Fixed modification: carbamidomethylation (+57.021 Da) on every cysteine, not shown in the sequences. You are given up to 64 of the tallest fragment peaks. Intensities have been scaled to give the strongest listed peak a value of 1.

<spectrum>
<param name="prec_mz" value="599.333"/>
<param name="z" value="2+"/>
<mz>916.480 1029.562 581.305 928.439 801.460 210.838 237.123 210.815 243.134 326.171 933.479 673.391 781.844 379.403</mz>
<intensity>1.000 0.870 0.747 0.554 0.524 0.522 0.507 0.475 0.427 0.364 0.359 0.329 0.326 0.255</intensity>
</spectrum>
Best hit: APLDQQEIRK (90%)
Molecular formula: C51H88N16O17
Cleavages seen: 4 of 9
Residues whose order the peaks leave open: A1-P2, Q6-K10
Fragment assignments:
326.171: int PLD
673.391: y5
801.460: y6
916.480: y7
1029.562: y8

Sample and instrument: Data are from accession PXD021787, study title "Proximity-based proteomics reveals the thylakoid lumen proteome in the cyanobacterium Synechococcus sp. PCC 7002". Species listed for the study: Synechococcus sp. and Picosynechococcus sp. PCC 7002. The proteins underwent trypsin digestion. Measured on Q Exactive HF-X. Processing: isotope clusters collapsed and converted to charge 1; other peaks left as measured.